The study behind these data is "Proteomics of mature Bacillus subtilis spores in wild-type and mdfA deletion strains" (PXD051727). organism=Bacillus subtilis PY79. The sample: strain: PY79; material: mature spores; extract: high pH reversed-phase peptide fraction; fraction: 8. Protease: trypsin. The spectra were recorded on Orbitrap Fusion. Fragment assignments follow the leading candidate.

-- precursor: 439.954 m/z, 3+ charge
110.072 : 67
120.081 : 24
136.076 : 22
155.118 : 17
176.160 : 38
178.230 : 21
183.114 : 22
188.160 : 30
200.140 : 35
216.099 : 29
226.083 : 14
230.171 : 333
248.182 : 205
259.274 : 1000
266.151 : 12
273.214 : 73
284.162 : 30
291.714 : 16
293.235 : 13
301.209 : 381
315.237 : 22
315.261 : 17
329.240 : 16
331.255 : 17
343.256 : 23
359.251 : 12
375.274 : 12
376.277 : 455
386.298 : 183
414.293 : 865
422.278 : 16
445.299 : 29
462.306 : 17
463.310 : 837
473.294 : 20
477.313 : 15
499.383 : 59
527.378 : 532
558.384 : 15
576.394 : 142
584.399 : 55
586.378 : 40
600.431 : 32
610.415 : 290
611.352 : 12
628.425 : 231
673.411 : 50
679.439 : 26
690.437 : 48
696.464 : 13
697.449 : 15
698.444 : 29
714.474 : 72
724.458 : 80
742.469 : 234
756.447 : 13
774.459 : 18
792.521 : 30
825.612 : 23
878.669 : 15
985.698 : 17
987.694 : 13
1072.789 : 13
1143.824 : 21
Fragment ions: 216.099 int TN; 230.171 cleaved tag; 273.214 a1; 301.209 b1; 359.251 y1-NH3; 376.277 y1; 386.298 a2; 414.293 b2; 445.299 y2-H2O; 463.310 y2; 499.383 a3; 527.378 b3; 558.384 y3-H2O; 576.394 y3; 600.431 a4; 610.415 b4-H2O; 628.425 b4; 673.411 y4-NH3; 690.437 y4; 714.474 a5; 724.458 b5-H2O; 742.469 b5; 774.459 y5-NH3
Top candidate: [TMT6plex]-AILTNLSK[TMT6plex] (high)
Intensity explained: 71% | Cleavages seen: 7 of 7 | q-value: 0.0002 | Protein: Regulator of sigma-W protease RasP (rasP, O31754) | Position in protein: 310-317 | Organism: Bacillus subtilis